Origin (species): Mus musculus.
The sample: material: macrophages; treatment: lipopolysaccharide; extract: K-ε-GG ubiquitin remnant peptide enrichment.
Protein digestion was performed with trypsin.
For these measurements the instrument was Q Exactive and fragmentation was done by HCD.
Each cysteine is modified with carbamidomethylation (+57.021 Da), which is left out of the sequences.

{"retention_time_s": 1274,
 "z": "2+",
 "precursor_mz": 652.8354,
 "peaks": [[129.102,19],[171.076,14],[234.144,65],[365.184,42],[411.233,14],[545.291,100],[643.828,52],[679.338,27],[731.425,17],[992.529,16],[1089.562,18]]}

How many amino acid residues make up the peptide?
Length: 11 residues.

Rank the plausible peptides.
QSPAK[+114.0429]QSVMSK
Confidence in the match: confident
Close rivals: none

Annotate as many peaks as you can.
234.14 y2+; 365.18 y3+; 679.34 y6+; 992.53 y8+; 1089.56 y9+; 545.29 y9++; 129.10 y1-H2O+; 643.83 p-H2O++; 411.23 int(PAK[+114.0429])

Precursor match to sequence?
The theoretical value, m/z 652.8350, yields a relative error of +0.6 ppm.

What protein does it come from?
Protein mono-ADP-ribosyltransferase PARP14 (Parp14, Q2EMV9), residues 1406 to 1416.

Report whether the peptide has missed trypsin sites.
None.